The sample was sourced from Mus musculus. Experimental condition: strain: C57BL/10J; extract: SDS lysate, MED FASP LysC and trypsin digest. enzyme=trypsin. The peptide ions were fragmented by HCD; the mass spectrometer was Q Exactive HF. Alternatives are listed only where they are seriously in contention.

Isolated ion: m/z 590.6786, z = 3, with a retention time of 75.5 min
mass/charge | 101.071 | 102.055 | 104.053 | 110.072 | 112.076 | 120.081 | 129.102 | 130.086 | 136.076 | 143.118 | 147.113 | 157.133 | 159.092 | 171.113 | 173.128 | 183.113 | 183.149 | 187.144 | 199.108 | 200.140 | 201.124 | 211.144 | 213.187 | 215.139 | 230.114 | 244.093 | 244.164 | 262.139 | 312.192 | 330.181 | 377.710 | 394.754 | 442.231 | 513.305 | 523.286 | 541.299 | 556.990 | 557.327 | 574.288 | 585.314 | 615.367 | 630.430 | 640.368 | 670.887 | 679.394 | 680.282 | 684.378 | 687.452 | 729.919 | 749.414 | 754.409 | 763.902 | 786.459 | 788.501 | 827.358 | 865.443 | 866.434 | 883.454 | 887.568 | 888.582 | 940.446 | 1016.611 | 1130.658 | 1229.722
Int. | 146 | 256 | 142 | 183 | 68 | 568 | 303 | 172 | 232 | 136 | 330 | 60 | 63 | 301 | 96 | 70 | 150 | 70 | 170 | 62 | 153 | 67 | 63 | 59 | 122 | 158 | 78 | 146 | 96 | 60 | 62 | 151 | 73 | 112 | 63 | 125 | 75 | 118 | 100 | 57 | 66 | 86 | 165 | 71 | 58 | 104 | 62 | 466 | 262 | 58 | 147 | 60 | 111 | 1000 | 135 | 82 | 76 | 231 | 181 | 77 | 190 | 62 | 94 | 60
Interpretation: TPITQVNEVTGTLRIK
Confidence: secure
Mods: none; Elemental formula: C77H136N22O25; Matched intensity: 71%; Bonds covered: 12 of 15; Precursor neutral mass: 1769.014 Da
Fragment matches:
101.071: immonium Q
102.055: immonium E
129.102: y1-H2O+
130.086: y1-NH3+
147.113: y1+
171.113: a2+
173.128: internal VT-CO
183.113: internal VT-H2O
183.149: internal PI-CO
187.144: internal IT-CO
199.108: b2+
200.140: y3-NH3++
201.124: internal VT
211.144: internal PI
215.139: internal IT
230.114: internal TQ
244.093: internal NE
312.192: b3+
394.754: y7++
442.231: internal VNEV
513.305: a5+
523.286: b5-H2O+
541.299: b5+
556.990: y15+++
557.327: y15+++ M+1
615.367: y11++
630.430: y5+
640.368: b6+
670.887: y12-NH3++
679.394: y12++
687.452: y6+
729.919: y13++
754.409: b7+
786.459: y14++
788.501: y7+
865.443: b8-H2O+
866.434: b8-NH3+
883.454: b8+
887.568: y8+
1016.611: y9+
1130.658: y10+
1229.722: y11+